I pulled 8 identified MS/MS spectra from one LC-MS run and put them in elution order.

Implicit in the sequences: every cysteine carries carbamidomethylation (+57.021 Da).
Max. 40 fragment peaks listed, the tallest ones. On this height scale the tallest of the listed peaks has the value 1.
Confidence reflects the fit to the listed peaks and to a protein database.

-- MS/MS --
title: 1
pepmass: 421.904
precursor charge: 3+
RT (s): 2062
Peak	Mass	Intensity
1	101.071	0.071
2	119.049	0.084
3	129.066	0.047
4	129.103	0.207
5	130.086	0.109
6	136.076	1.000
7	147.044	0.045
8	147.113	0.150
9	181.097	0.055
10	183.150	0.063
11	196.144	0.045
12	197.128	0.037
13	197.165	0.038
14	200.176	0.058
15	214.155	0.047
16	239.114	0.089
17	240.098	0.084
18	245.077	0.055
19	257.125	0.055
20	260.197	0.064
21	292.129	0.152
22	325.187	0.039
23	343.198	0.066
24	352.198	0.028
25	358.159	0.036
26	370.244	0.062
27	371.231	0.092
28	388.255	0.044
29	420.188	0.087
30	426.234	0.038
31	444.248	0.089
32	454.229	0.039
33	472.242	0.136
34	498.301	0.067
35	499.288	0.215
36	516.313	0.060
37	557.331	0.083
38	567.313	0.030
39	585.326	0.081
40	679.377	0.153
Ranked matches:
1. KVDEIYQQIK [0.99]
Modified residues: none | Molecular formula: C57H94N14O18 | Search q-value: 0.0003 | Source protein: ABC transporter substrate-binding protein PnrA-like domain-containing protein (HMPREF9195_00118, A0AA87THL6) | Location: 339-348
Annotated peaks: 101.071 [imm(Q)] | 129.103 [y(1)-H2O] | 130.086 [y(1)-NH3] | 136.076 [imm(Y)] | 147.113 [y(1)] | 200.176 [a(2)] | 245.077 [int. DE] | 257.125 [int. QQ] | 260.197 [y(2)] | 292.129 [int. YQ] | 325.187 [b(3)-H2O] | 343.198 [b(3)] | 358.159 [int. DEI] | 370.244 [y(3)-H2O] | 371.231 [y(3)-NH3] | 388.255 [y(3)] | 420.188 [int. YQQ] | 444.248 [a(4)] | 454.229 [b(4)-H2O] | 472.242 [b(4)] | 498.301 [y(4)-H2O] | 499.288 [y(4)-NH3] | 516.313 [y(4)] | 557.331 [a(5)] | 567.313 [b(5)-H2O] | 585.326 [b(5)] | 679.377 [y(5)]

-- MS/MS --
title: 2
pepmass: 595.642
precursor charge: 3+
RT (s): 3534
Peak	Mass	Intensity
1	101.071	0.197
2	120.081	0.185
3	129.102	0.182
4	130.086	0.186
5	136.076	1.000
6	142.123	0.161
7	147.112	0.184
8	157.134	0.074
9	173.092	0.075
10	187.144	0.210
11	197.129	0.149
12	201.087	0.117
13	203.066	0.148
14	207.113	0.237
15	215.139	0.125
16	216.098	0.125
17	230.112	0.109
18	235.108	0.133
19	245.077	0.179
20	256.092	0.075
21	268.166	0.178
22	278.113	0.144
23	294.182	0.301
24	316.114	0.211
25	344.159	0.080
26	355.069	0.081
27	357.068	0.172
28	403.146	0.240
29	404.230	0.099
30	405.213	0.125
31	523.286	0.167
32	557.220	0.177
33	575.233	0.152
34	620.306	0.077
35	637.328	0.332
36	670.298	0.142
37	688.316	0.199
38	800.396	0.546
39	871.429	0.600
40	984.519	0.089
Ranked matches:
1. ITASDEALLAYNTQFK [0.99]
Modified residues: none | Molecular formula: C80H125N19O27 | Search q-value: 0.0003 | Source protein: Uncharacterized protein (HMPREF9195_00429, A0AA87NTM1) | Location: 549-564
Annotated peaks: 101.071 [imm(Q)] | 120.081 [imm(F)] | 129.102 [y(1)-H2O] | 130.086 [y(1)-NH3] | 136.076 [imm(Y)] | 147.112 [y(1)] | 173.092 [int. TA] | 187.144 [a(2)] | 197.129 [b(2)-H2O] | 201.087 [int. EA] | 203.066 [int. SD] | 207.113 [int. AY-CO] | 215.139 [b(2)] | 216.098 [int. NT] | 230.112 [int. TQ] | 235.108 [int. AY] | 245.077 [int. DE] | 268.166 [b(3)-H2O] | 278.113 [int. YN] | 294.182 [y(2)] | 316.114 [int. DEA] | 344.159 [int. NTQ] | 403.146 [int. ASDE] | 404.230 [y(3)-H2O] | 405.213 [y(3)-NH3] | 523.286 [y(4)] | 620.306 [y(5)-NH3] | 637.328 [y(5)] | 670.298 [b(7)-H2O] | 688.316 [b(7)] | 800.396 [y(6)] | 871.429 [y(7)] | 984.519 [y(8)]

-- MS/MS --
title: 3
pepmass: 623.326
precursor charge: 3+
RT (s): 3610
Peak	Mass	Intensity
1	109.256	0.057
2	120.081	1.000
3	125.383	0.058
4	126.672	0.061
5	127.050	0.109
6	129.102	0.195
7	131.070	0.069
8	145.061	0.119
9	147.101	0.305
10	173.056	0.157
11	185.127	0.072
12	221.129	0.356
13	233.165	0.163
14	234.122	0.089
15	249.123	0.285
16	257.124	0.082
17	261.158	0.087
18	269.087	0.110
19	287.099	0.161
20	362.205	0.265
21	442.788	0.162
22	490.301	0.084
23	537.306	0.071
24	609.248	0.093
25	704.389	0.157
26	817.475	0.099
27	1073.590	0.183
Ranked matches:
1. DGNFTFLAANIVDKNTK [0.90]
Modified residues: none | Molecular formula: C83H130N22O27 | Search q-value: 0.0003 | Source protein: 5'-Nucleotidase C-terminal domain-containing protein (HMPREF9195_01411, A0AA87NRB0) | Location: 148-164
Annotated peaks: 120.081 [imm(F)] | 129.102 [y(1)-H2O] | 145.061 [a(2)] | 173.056 [b(2)] | 185.127 [int. LA] | 221.129 [int. FT-CO] | 233.165 [int. FL-CO] | 249.123 [int. FT] | 257.124 [int. AAN] | 261.158 [int. FL] | 269.087 [b(3)-H2O] | 287.099 [b(3)] | 362.205 [y(3)] | 490.301 [y(4)] | 537.306 [y(10)^2] | 704.389 [y(6)] | 817.475 [y(7)] | 1073.590 [y(10)]

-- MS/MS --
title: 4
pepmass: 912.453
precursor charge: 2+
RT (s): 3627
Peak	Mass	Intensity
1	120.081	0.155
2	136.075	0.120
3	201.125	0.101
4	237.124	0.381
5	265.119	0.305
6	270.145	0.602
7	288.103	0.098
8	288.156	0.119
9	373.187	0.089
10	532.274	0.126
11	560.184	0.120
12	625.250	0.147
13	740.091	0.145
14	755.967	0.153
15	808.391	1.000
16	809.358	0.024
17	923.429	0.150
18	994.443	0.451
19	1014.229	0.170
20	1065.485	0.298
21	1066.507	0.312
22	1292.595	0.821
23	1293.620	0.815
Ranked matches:
1. ISSMIGGLAADGFSENVR [0.90]
Modified residues: none | Molecular formula: C77H126N22O27S | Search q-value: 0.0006 | Source protein: Zinc metalloprotease (HMPREF9195_01896, A0AA87NKX8) | Location: 354-371
Annotated peaks: 120.081 [imm(F)] | 201.125 [b(2)] | 270.145 [b(3)-H2O] | 288.156 [b(3)] | 532.274 [b(5)] | 808.391 [y(7)] | 923.429 [y(8)] | 994.443 [y(9)] | 1065.485 [y(10)]

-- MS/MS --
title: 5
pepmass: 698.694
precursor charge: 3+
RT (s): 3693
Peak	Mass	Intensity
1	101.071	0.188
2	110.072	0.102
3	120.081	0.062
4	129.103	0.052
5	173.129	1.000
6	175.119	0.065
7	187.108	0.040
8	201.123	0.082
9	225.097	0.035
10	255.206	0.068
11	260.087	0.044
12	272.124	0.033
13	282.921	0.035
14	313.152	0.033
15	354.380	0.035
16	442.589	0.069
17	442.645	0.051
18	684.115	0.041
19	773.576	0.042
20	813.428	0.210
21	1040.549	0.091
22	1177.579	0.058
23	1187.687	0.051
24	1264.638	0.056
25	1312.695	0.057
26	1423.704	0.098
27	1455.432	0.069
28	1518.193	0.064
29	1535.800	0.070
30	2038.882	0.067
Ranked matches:
1. TVGDSVISASHNISGSFIFR [0.90]
Modified residues: none | Molecular formula: C92H144N26O30 | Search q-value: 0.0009 | Source protein: P-type Cu(+) transporter (HMPREF9195_02061, A0AA87TE69) | Location: 304-323
Annotated peaks: 110.072 [imm(H)] | 120.081 [imm(F)] | 173.129 [a(2)] | 175.119 [y(1)] | 187.108 [int. SV] | 201.123 [b(2)] | 225.097 [int. SH] | 260.087 [int. GDS] | 272.124 [int. VGD] | 813.428 [y(7)] | 1040.549 [y(9)] | 1264.638 [y(11)] | 1535.800 [y(14)]

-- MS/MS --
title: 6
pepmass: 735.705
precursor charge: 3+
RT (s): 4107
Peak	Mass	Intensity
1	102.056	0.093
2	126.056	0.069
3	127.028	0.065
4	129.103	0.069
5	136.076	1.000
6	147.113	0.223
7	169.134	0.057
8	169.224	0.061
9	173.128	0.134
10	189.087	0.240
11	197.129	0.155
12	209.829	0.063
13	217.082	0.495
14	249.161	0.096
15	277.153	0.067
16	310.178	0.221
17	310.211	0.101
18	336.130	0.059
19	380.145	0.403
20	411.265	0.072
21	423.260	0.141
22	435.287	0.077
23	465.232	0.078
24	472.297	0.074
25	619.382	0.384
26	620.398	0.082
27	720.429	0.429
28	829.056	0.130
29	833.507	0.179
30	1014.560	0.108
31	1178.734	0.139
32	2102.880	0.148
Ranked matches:
1. SEYLYSANDESLLTPVLYK [0.90]
Modified residues: none | Molecular formula: C101H153N21O34 | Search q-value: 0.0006 | Source protein: CDP-alcohol phosphatidyltransferase (HMPREF9195_00844, A0AA87NN54) | Location: 2-20
Annotated peaks: 102.056 [imm(E)] | 129.103 [y(1)-H2O] | 136.076 [imm(Y)] | 147.113 [y(1)] | 169.134 [int. PV-CO] | 189.087 [a(2)] | 197.129 [int. PV] | 217.082 [b(2)] | 249.161 [int. YL-CO] | 277.153 [int. YL] | 310.178 [y(2)] | 310.211 [int. PVL] | 380.145 [b(3)] | 423.260 [y(3)] | 619.382 [y(5)] | 720.429 [y(6)] | 833.507 [y(7)]

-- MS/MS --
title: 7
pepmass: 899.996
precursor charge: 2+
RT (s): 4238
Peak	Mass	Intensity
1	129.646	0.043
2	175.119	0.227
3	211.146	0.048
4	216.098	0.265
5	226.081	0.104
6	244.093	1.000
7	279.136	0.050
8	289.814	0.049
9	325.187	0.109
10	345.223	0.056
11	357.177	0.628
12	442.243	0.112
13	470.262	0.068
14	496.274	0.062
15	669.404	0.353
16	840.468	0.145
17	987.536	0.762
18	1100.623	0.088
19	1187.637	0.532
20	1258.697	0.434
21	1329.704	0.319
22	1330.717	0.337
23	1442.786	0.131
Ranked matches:
1. NEILAASIFGNPINGIR [0.99]
Modified residues: none | Molecular formula: C80H131N23O24 | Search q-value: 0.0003 | Source protein: Uncharacterized protein (HMPREF9195_01399, A0AA87NSL4) | Location: 323-339
Annotated peaks: 175.119 [y(1)] | 211.146 [int. PI] | 216.098 [a(2)] | 226.081 [b(2)-H2O] | 244.093 [b(2)] | 325.187 [int. NPI] | 345.223 [y(3)] | 357.177 [b(3)] | 442.243 [y(4)-NH3] | 470.262 [b(4)] | 669.404 [y(6)] | 840.468 [y(8)] | 987.536 [y(9)] | 1100.623 [y(10)] | 1187.637 [y(11)] | 1258.697 [y(12)]

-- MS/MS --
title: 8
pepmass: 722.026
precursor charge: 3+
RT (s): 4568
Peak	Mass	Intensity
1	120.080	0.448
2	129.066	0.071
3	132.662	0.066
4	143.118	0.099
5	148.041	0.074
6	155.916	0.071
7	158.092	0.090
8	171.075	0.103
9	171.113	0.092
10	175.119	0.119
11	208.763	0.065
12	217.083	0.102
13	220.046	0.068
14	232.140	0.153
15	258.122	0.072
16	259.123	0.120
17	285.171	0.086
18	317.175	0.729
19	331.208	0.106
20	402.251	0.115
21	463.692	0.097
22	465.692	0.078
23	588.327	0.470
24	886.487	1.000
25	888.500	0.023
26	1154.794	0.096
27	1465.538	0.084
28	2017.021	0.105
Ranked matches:
1. TDWSGNTAFNAIGLQWAVGR [0.90]
Modified residues: none | Molecular formula: C97H142N28O29 | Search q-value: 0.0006 | Source protein: Uncharacterized protein (HMPREF9195_02279, A0AA87TE37) | Location: 96-115
Annotated peaks: 120.080 [imm(F)] | 143.118 [int. IG-CO] | 158.092 [y(1)-NH3] | 171.113 [int. IG] | 175.119 [y(1)] | 217.083 [b(2)] | 232.140 [y(2)] | 258.122 [int. WA] | 331.208 [y(3)] | 402.251 [y(4)] | 588.327 [y(5)] | 886.487 [y(8)]

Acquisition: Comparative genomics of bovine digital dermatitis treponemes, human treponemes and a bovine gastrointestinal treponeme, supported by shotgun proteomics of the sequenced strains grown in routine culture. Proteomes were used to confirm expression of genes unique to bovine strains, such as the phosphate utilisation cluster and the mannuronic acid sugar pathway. Recorded for this sample: material: cell pellet. Digested with trypsin. Spectra were acquired on Q Exactive.